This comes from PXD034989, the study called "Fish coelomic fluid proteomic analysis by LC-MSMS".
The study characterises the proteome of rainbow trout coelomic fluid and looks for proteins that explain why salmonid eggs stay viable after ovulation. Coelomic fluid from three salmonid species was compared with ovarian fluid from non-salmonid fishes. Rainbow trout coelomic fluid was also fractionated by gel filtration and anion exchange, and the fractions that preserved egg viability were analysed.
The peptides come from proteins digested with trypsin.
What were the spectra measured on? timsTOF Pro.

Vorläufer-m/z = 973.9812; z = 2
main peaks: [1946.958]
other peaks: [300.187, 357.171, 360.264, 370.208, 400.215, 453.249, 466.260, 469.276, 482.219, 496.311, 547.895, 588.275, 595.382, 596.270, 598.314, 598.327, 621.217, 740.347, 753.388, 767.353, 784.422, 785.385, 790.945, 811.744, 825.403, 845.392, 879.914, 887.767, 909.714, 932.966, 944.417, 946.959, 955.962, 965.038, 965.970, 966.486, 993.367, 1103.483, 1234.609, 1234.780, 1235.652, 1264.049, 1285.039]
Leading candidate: GLQAVEDAC[+57.0215]GTYSHVVLK
Est. probability: 90%
Mods: carbamidomethylation on C9
Chemical formula: C84H135N23O28S
Calculated monoisotopic mass: 1945.9568 Da
Share of listed intensity explained: 62%
Cleavages seen: 6 of 17
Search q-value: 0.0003
Protein: Sulfotransferase (chst6, A0A8C9YWV4)
Residues: 160-177
Neutral mass: 1945.948 Da
Stretches of unproven order: G1-A4, A8-C9, G10-S13, H14-K18
Labelled peaks:
595.382: y5
1234.609: y11
370.208: b4
469.276: b5
598.314: b6
944.417: b9
879.914: y16-H2O++
767.353: b8-NH3
1946.958: prec